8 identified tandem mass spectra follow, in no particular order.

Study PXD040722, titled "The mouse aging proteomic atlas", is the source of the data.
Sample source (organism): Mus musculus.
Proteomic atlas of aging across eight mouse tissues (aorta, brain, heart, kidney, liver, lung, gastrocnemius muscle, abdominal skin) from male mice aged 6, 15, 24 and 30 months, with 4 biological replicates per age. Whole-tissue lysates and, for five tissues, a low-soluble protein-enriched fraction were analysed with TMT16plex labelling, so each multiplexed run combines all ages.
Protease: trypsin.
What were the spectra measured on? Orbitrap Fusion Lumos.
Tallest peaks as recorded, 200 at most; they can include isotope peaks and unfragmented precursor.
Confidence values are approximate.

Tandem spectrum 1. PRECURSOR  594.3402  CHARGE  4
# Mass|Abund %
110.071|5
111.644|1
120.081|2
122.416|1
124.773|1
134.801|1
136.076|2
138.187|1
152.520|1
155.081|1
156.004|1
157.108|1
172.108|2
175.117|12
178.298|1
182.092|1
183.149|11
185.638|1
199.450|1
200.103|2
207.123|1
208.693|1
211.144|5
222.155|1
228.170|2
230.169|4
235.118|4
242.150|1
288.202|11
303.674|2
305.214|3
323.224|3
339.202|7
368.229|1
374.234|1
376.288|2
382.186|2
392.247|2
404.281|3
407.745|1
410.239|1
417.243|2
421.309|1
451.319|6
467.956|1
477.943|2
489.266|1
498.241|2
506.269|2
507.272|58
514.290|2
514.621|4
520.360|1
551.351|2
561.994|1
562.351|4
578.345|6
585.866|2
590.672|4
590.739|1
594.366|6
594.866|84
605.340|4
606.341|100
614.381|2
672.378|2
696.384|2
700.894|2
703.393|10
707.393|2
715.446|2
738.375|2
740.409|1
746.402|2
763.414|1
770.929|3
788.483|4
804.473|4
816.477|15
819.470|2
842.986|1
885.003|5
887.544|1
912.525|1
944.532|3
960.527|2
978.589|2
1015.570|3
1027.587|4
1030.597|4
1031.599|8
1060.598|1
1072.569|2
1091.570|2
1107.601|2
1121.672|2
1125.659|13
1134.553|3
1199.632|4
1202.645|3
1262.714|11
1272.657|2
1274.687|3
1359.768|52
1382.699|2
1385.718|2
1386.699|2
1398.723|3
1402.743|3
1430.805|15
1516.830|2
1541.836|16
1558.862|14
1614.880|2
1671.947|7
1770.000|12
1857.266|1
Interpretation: [TMTpro]-SDVPIQAPHFK[TMTpro]EELR
Confidence in the match: firm
Labelled peaks: 175.117 y1 | 288.202 y2 | 417.243 y3 | 978.589 y5 | 1125.659 y6 | 1262.714 y7 | 1359.768 y8 | 1430.805 y9 | 1558.862 y10 | 1671.947 y11 | 885.003 y12^2 | 392.247 b1 | 507.272 b2 | 606.341 b3 | 703.393 b4 | 816.477 b5 | 944.532 b6 | 1015.570 b7 | 696.384 b13^3 | 157.108 y1-18 | 707.393 y9-17^2 | 1541.836 y10-17 | 770.929 y10-18^2 | 489.266 b2-18 | 578.345 a3 | 788.483 a5 | 172.108 QA-28 internal | 183.149 PI-28 internal | 200.103 QA internal | 207.123 PH-28 internal | 211.144 PI internal | 235.118 PH internal | 242.150 IQ internal | 339.202 PIQ internal | 382.186 PHF internal | 410.239 PIQA internal | 562.351 K[TMTpro]E internal | 804.473 K[TMTpro]EEL internal | 1072.569 PHFK[TMTpro]EE internal | 110.071 immonium H | 120.081 immonium F | 305.214 intact tag

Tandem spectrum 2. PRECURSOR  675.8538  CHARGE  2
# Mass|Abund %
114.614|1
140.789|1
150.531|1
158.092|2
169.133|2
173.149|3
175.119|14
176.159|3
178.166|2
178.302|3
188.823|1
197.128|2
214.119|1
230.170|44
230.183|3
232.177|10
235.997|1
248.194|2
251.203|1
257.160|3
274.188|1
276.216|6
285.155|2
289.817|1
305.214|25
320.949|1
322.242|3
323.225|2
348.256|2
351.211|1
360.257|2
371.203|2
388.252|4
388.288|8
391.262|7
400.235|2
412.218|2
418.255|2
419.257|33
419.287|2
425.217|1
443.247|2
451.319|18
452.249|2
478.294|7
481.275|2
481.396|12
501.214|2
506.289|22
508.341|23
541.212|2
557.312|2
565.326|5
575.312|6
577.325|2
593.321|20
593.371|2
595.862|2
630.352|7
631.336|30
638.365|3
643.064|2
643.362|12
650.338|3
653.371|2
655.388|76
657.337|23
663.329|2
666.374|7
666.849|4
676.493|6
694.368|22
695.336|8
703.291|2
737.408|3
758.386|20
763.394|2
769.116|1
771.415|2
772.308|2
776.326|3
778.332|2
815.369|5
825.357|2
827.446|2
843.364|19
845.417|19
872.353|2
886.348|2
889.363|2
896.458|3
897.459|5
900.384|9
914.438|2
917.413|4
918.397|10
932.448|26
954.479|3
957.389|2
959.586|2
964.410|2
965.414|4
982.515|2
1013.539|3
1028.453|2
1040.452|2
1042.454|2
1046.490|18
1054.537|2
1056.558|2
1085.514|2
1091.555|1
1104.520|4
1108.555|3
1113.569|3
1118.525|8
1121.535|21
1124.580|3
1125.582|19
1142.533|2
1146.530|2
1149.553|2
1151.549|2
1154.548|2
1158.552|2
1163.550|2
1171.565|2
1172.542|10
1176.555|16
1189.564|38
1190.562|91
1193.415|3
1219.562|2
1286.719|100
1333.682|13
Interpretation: [+304.2071]-NSSTC[+45.9877]GK[+304.2071]
Confidence in the match: good
Labelled peaks: 451.319 y1 | 508.341 y2 | 657.337 y3 | 758.386 y4 | 845.417 y5 | 932.448 y6 | 419.257 b1 | 506.289 b2 | 593.321 b3 | 694.368 b4 | 843.364 b5 | 900.384 b6 | 914.438 y6-18 | 575.312 b3-18 | 825.357 b5-18 | 391.262 a1 | 478.294 a2 | 565.326 a3 | 666.374 a4 | 815.369 a5 | 666.849 precursor-18^2 | 305.214 intact tag

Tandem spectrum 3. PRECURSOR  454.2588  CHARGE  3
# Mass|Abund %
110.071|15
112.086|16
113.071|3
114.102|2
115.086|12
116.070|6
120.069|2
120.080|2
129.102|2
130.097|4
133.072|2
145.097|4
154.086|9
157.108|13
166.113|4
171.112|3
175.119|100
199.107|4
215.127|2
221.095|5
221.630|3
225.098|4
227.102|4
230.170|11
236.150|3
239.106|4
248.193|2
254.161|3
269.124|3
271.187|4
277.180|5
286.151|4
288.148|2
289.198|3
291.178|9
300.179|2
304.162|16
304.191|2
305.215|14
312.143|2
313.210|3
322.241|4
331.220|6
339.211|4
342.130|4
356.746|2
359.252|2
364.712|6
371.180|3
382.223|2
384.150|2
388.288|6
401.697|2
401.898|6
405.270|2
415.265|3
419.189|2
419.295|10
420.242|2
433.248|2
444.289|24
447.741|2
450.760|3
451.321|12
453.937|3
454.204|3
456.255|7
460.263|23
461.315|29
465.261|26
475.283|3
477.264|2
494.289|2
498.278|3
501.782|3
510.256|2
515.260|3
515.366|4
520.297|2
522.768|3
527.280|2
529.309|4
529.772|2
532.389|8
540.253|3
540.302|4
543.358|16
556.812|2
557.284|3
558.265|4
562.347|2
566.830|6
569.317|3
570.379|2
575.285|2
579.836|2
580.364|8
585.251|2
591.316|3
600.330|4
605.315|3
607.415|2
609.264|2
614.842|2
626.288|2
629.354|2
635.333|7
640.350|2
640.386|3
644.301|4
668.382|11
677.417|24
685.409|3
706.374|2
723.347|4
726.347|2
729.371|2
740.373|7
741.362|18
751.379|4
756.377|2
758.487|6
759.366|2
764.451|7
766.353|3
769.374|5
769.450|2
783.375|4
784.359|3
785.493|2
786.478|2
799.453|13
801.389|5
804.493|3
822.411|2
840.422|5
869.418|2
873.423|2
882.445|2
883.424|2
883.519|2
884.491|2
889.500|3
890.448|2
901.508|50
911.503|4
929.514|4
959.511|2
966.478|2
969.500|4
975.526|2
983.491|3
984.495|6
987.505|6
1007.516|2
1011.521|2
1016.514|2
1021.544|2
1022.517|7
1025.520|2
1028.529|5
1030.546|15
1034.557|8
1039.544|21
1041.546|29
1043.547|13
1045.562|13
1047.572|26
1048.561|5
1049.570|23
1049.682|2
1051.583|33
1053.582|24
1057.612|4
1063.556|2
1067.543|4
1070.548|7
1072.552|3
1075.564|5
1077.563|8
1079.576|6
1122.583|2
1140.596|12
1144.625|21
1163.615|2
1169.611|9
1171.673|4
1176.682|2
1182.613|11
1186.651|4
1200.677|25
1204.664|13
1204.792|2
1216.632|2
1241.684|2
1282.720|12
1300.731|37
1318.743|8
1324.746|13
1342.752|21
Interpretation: [TMTpro]-RVPEDERR
Confidence in the match: good
Labelled peaks: 175.119 y1 | 331.220 y2 | 166.113 y2^2 | 460.263 y3 | 575.285 y4 | 288.148 y4^2 | 801.389 y6 | 461.315 b1 | 786.478 b4 | 901.508 b5 | 1030.546 b6 | 1186.651 b7 | 157.108 y1-18 | 313.210 y2-18 | 221.630 y3-18^2 | 557.284 y4-18 | 558.265 y4-17 | 783.375 y6-18 | 784.359 y6-17 | 882.445 y7-18 | 883.424 y7-17 | 543.358 b2-17 | 769.450 b4-17 | 884.491 b5-17 | 1169.611 b7-17 | 532.389 a2 | 758.487 a4 | 342.130 PED internal | 112.086 immonium R-17 | 305.215 intact tag

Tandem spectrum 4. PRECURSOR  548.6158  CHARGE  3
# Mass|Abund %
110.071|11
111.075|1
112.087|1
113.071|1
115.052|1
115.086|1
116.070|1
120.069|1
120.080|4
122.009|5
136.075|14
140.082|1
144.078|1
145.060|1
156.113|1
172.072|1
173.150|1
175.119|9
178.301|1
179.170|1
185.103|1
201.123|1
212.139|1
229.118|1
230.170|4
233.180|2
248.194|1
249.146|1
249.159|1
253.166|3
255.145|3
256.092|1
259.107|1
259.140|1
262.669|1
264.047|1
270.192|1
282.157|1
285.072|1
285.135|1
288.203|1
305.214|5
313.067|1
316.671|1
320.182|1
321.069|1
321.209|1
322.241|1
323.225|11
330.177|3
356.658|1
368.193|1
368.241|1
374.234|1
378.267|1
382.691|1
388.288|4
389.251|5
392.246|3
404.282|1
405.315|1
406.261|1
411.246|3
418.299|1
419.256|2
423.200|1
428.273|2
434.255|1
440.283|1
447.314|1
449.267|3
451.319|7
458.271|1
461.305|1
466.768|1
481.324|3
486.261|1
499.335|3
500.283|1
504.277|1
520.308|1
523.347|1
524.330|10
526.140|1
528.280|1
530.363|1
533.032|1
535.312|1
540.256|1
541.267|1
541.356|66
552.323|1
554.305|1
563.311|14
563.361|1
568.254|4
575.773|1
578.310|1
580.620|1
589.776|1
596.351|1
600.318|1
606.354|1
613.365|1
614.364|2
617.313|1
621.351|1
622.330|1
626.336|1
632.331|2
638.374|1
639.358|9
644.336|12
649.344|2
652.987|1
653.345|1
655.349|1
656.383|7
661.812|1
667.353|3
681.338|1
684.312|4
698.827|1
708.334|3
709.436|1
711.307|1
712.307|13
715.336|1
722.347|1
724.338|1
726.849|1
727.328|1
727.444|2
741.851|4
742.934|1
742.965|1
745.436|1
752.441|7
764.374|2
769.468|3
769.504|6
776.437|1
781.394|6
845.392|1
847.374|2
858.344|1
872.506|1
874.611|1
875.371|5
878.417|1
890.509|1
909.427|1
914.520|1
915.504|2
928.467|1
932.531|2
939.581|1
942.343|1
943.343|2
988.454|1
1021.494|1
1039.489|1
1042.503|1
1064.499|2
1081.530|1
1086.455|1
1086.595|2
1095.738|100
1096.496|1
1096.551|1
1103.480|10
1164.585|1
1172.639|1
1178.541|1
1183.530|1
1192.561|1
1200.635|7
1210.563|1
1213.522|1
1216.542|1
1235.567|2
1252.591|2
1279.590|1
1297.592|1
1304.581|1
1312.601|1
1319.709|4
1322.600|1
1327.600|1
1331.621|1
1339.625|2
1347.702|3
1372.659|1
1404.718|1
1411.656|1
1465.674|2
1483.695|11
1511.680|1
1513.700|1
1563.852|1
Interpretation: [+304.2071]-SGNC[+45.9877]YLDIRPR
Confidence in the match: good
Labelled peaks: 175.119 y1 | 428.273 y3 | 541.356 y4 | 656.383 y5 | 769.468 y6 | 932.531 y7 | 466.768 y7^2 | 1081.530 y8 | 541.267 y8^2 | 1252.591 y10 | 392.246 b1 | 449.267 b2 | 563.311 b3 | 712.307 b4 | 875.371 b5 | 988.454 b6 | 1103.480 b7 | 1372.659 b9 | 255.145 y2-17 | 411.246 y3-17 | 523.347 y4-18 | 524.330 y4-17 | 262.669 y4-17^2 | 638.374 y5-18 | 639.358 y5-17 | 320.182 y5-17^2 | 752.441 y6-17 | 914.520 y7-18 | 915.504 y7-17 | 1064.499 y8-17 | 1178.541 y9-17 | 589.776 y9-17^2 | 1235.567 y10-17 | 858.344 b5-17 | 1086.455 b7-17 | 726.849 b10-17^2 | 535.312 a3 | 684.312 a4 | 847.374 a5 | 144.078 GN-28 internal | 172.072 GN internal | 201.123 LD-28 internal | 229.118 LD internal | 264.047 NC[+45.9877] internal | 270.192 IR internal | 285.072 C[+45.9877]Y-28 internal | 313.067 C[+45.9877]Y internal | 321.069 GNC[+45.9877] internal | 112.087 immonium R-17 | 136.075 immonium Y | 305.214 intact tag

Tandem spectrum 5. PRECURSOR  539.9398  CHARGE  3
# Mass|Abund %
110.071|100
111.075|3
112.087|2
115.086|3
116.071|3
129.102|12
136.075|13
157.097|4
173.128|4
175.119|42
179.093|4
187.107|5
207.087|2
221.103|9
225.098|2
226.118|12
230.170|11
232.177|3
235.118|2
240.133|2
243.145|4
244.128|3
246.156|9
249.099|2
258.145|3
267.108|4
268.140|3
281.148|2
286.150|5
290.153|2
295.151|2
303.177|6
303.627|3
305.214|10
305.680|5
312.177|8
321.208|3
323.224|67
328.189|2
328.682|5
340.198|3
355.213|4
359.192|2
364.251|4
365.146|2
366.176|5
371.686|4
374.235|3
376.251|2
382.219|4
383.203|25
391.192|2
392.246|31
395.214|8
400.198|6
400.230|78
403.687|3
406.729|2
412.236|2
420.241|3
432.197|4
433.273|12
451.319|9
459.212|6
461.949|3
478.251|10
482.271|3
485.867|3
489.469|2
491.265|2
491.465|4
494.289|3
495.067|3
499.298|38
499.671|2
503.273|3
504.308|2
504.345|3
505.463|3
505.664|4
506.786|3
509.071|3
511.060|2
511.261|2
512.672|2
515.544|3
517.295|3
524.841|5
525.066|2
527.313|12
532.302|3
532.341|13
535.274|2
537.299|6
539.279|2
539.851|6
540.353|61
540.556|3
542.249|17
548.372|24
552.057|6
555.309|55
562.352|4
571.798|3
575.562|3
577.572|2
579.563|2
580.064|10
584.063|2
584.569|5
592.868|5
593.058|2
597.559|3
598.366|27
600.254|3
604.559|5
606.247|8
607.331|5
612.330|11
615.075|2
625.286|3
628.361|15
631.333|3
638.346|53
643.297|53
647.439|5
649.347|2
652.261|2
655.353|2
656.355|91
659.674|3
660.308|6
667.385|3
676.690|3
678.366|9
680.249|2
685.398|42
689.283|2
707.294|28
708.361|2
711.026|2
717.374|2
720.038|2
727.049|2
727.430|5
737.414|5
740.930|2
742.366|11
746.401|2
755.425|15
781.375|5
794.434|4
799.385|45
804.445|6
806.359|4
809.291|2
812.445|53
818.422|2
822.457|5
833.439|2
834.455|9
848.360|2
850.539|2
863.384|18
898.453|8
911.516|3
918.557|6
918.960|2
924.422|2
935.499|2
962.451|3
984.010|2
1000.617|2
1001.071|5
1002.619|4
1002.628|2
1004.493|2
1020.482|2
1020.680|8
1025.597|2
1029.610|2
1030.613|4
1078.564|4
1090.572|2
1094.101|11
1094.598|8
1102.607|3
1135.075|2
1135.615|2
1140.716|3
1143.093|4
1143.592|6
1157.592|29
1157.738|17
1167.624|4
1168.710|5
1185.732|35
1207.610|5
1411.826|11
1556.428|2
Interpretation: [TMTpro]-SYTVGVTM[Oxidation]M[Oxidation]HR
Confidence in the match: firm
Labelled peaks: 175.119 y1 | 312.177 y2 | 459.212 y3 | 606.247 y4 | 303.627 y4^2 | 707.294 y5 | 806.359 y6 | 403.687 y6^2 | 863.384 y7 | 432.197 y7^2 | 962.451 y8 | 392.246 b1 | 555.309 b2 | 656.355 b3 | 755.425 b4 | 812.445 b5 | 911.516 b6 | 295.151 y2-17 | 395.214 y3-64 | 542.249 y4-64 | 643.297 y5-64 | 689.283 y5-18 | 742.366 y6-64 | 371.686 y6-64^2 | 799.385 y7-64 | 400.198 y7-64^2 | 898.453 y8-64 | 537.299 b2-18 | 638.346 b3-18 | 737.414 b4-18 | 794.434 b5-18 | 364.251 a1 | 527.313 a2 | 628.361 a3 | 727.430 a4 | 240.133 TVG-18 internal | 258.145 TVG internal | 110.071 immonium H | 112.087 immonium R-17 | 136.075 immonium Y | 305.214 intact tag | 111.075 immonium H isotope

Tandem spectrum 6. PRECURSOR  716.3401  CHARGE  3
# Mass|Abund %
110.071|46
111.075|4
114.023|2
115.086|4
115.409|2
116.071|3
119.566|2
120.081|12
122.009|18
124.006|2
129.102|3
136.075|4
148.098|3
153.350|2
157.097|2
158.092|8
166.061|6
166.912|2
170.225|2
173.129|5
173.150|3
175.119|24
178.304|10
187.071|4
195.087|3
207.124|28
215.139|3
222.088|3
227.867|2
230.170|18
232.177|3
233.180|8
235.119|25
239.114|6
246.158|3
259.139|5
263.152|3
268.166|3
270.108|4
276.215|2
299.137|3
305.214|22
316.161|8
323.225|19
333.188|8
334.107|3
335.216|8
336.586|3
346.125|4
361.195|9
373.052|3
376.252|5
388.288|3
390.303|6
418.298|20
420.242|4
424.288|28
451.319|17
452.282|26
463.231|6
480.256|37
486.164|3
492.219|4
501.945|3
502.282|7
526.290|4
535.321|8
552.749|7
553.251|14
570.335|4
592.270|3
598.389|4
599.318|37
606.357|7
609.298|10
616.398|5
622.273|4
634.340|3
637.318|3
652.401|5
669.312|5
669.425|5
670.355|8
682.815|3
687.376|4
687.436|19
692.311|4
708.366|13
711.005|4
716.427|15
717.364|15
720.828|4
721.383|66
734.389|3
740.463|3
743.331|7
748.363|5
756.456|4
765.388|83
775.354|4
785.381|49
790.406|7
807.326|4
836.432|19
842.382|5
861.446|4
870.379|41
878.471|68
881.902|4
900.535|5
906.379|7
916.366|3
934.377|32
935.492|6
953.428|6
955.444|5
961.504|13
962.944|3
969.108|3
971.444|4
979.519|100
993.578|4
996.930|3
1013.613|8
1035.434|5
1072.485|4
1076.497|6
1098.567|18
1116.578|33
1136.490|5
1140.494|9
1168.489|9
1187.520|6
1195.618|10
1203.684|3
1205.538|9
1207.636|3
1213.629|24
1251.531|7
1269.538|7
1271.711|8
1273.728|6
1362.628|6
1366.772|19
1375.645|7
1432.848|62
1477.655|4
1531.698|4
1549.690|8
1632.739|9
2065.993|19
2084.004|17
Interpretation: [+304.2071]-FM[+15.9949]ADC[+45.9877]PHTIGVEFGTR
Confidence in the match: good
Labelled peaks: 175.119 y1 | 333.188 y3 | 480.256 y4 | 609.298 y5 | 708.366 y6 | 765.388 y7 | 878.471 y8 | 979.519 y9 | 1116.578 y10 | 1213.629 y11 | 1362.628 y12 | 1477.655 y13 | 452.282 b1 | 599.318 b2 | 670.355 b3 | 785.381 b4 | 934.377 b5 | 1168.489 b7 | 1269.538 b8 | 158.092 y1-17 | 259.139 y2-17 | 316.161 y3-17 | 463.231 y4-17 | 592.270 y5-17 | 748.363 y7-17 | 861.446 y8-17 | 961.504 y9-18 | 1098.567 y10-18 | 1195.618 y11-18 | 535.321 b2-64 | 606.357 b3-64 | 721.383 b4-64 | 870.379 b5-64 | 916.366 b5-18 | 1205.538 b8-64 | 1251.531 b8-18 | 682.815 b9-18^2 | 1375.645 b10-64 | 424.288 a1 | 906.379 a5 | 1140.494 a7 | 129.102 GV-28 internal | 157.097 GV internal | 187.071 AD internal | 207.124 PH-28 internal | 215.139 TI internal | 235.119 PH internal | 239.114 HT internal | 334.107 M[+15.9949]AD internal | 110.071 immonium H | 120.081 immonium F | 305.214 intact tag | 111.075 immonium H isotope

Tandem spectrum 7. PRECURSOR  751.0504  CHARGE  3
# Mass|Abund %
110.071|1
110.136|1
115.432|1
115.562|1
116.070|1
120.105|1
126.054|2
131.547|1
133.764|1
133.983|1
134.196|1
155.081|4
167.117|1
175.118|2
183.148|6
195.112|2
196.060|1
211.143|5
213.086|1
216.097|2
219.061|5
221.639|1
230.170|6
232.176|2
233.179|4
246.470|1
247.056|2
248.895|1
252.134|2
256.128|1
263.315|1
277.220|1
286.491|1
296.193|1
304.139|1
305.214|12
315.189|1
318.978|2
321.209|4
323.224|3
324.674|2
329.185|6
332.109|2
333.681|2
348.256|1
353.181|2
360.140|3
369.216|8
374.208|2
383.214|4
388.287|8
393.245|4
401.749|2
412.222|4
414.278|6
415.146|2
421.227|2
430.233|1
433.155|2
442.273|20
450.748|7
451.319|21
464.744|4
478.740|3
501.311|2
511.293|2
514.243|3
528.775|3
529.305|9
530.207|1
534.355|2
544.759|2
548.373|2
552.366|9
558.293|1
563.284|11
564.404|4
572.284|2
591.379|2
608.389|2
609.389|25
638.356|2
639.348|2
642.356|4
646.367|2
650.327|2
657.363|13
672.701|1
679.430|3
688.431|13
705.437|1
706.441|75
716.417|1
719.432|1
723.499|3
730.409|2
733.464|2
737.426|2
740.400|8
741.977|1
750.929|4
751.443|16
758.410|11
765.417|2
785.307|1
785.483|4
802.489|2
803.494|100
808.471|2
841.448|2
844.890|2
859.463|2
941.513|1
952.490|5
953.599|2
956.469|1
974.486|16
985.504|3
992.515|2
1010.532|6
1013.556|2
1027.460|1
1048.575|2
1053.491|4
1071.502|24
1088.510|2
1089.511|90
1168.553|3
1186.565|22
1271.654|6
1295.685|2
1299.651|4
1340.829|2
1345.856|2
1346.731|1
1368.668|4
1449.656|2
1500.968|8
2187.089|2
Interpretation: [+304.2071]-HSQTTDDPLC[+45.9877]PPGTK[+304.2071]
Confidence in the match: good
Labelled peaks: 451.319 y1 | 552.366 y2 | 609.389 y3 | 706.441 y4 | 803.494 y5 | 952.490 y6 | 442.273 b1 | 221.639 b1^2 | 529.305 b2 | 657.363 b3 | 329.185 b3^2 | 758.410 b4 | 859.463 b5 | 430.233 b5^2 | 974.486 b6 | 1089.511 b7 | 1186.565 b8 | 1299.651 b9 | 650.327 b9^2 | 534.355 y2-18 | 591.379 y3-18 | 296.193 y3-18^2 | 688.431 y4-18 | 785.483 y5-18 | 393.245 y5-18^2 | 511.293 b2-18 | 639.348 b3-18 | 740.400 b4-18 | 841.448 b5-18 | 421.227 b5-18^2 | 956.469 b6-18 | 478.740 b6-18^2 | 1071.502 b7-18 | 1168.553 b8-18 | 414.278 a1 | 501.311 a2 | 1271.654 a9 | 155.081 PG internal | 167.117 PP-28 internal | 183.148 PL-28 internal | 195.112 PP internal | 211.143 PL internal | 213.086 DP internal | 216.097 SQ internal | 219.061 C[+45.9877]P-28 internal | 247.056 C[+45.9877]P internal | 252.134 PPG internal | 256.128 PGT internal | 332.109 TDD internal | 353.181 PPGT internal | 360.140 PLC[+45.9877] internal | 433.155 TTDD internal | 110.071 immonium H | 305.214 intact tag

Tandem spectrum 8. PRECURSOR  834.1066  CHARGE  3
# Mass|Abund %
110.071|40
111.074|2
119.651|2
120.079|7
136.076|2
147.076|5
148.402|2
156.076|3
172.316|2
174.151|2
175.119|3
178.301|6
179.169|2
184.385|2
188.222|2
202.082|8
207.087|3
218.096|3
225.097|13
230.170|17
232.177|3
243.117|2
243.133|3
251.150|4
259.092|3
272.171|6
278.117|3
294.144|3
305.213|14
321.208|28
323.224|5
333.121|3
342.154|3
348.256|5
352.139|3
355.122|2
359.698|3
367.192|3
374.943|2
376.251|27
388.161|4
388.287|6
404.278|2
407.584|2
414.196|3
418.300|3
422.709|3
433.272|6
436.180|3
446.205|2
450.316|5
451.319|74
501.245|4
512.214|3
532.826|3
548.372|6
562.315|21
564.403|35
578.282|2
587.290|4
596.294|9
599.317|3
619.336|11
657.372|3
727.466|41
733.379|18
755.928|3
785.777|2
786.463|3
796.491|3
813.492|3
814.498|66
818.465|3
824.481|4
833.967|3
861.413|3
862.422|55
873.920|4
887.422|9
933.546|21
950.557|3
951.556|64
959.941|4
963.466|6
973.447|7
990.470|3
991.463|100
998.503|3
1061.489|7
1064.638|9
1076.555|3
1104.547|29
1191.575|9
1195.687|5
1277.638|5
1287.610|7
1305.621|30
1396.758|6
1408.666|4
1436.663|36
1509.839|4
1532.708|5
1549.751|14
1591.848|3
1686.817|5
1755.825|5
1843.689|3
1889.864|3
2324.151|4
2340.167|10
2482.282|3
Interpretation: [TMTpro]-AGEGNEEISNMIHSYIK[TMTpro]
Confidence in the match: firm
Labelled peaks: 451.319 y1 | 564.403 y2 | 727.466 y3 | 814.498 y4 | 951.556 y5 | 1064.638 y6 | 532.826 y6^2 | 1195.687 y7 | 1396.758 y9 | 1509.839 y10 | 376.251 b1 | 433.272 b2 | 562.315 b3 | 619.336 b4 | 733.379 b5 | 862.422 b6 | 991.463 b7 | 1104.547 b8 | 1191.575 b9 | 1305.621 b10 | 1436.663 b11 | 1549.751 b12 | 1686.817 b13 | 887.422 b14^2 | 796.491 y4-18 | 933.546 y5-18 | 973.447 b7-18 | 1287.610 b10-18 | 1532.708 b12-17 | 1755.825 b14-18 | 959.941 b15-18^2 | 348.256 a1 | 963.466 a7 | 1076.555 a8 | 1408.666 a11 | 202.082 SN internal | 207.087 HS-18 internal | 225.097 HS internal | 243.133 EI internal | 251.150 IH internal | 259.092 EE internal | 333.121 SNM internal | 388.161 HSY internal | 446.205 ISNM internal | 501.245 IHSY internal | 110.071 immonium H | 136.076 immonium Y | 305.213 intact tag | 111.074 immonium H isotope